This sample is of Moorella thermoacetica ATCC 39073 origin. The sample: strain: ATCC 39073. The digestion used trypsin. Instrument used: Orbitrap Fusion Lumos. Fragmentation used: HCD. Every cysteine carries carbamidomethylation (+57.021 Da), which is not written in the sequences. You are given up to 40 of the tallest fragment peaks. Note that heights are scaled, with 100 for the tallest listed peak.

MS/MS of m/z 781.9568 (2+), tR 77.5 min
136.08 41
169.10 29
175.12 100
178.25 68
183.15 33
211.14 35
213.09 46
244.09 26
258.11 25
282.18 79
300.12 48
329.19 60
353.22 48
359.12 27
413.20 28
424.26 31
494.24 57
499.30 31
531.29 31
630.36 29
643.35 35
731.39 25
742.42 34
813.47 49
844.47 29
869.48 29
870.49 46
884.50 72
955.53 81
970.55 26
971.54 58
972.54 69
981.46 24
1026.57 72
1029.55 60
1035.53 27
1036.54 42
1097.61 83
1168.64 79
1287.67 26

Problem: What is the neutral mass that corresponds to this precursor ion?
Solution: The neutral mass is 1561.899 Da, from (m/z − 1.00728) × 2.

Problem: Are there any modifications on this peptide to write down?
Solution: No modification to report.

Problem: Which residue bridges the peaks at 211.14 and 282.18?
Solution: Gap 71.04: alanine (A), residue mass 71.04.

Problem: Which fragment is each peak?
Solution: 175.12 (y(1) +R) | 499.30 (y(4) +PQV) | 643.35 (y(6) +GS) | 742.42 (y(7) +V) | 813.47 (y(8) +A) | 884.50 (y(9) +A) | 955.53 (y(10) +A) | 1026.57 (y(11) +A) | 1097.61 (y(12) +A) | 1168.64 (y(13) +A) | 211.14 (b(2) +LP) | 282.18 (b(3) +A) | 183.15 (a(2)) | 169.10 (int(PA)) | 353.22 (int(PALA)) | 424.26 (int(PALAA))

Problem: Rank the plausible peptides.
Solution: LPALAAAAAAVGSPQVR
Estimated confidence: 0.99

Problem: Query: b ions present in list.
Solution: b2 and b3.

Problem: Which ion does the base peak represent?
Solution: For m/z 175.12, the assignment is y(1): the last residue (R), charge 1+.

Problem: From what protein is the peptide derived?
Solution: Molybdopterin dehydrogenase, FAD-binding protein (Moth_1956, Q2RH35), residues 87 to 103 (other genes whose proteins hold it: 3).

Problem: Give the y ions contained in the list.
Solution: y1, y4, y6, y7, y8, y9, y10, y11, y12 and y13.